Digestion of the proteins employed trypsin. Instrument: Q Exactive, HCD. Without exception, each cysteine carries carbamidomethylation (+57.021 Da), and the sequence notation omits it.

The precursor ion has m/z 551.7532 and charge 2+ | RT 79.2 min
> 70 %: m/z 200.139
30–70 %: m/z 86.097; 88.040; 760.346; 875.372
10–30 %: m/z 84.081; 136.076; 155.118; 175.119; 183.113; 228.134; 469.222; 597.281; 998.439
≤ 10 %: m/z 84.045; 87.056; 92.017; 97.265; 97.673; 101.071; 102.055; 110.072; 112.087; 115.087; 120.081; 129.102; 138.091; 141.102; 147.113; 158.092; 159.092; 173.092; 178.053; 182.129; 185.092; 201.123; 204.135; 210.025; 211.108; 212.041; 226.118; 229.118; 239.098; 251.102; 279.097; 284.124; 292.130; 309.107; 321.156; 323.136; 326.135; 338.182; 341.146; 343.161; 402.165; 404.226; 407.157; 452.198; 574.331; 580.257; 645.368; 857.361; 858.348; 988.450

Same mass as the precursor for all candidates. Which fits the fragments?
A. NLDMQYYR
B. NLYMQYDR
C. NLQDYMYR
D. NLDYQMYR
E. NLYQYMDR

Selected: D, NLDYQMYR. Matched b and y ions stand at 7 for A, 4 for B, 6 for C, 9 for D and 4 for E.

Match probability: 0.99
Identified fragments: 84.045 imm(Q-NH3), 86.097 imm(L/I), 87.056 a1+, 88.040 imm(D), 101.071 imm(Q), 112.087 imm(R-NH3), 136.076 imm(Y), 158.092 y1-NH3+, 175.119 y1+, 200.139 a2+, 201.123 int LD-CO, 211.108 b2-NH3+, 228.134 b2+, 229.118 int LD, 251.102 int DY-CO, 279.097 int DY, 292.130 int YQ, 321.156 y2-NH3+, 326.135 b3-NH3+, 338.182 y2+, 343.161 b3+, 407.157 int DYQ, 452.198 y3-NH3+, 469.222 y3+, 580.257 y4-NH3+, 597.281 y4+, 760.346 y5+, 857.361 y6-H2O+, 858.348 y6-NH3+, 875.372 y6+, 988.450 y7+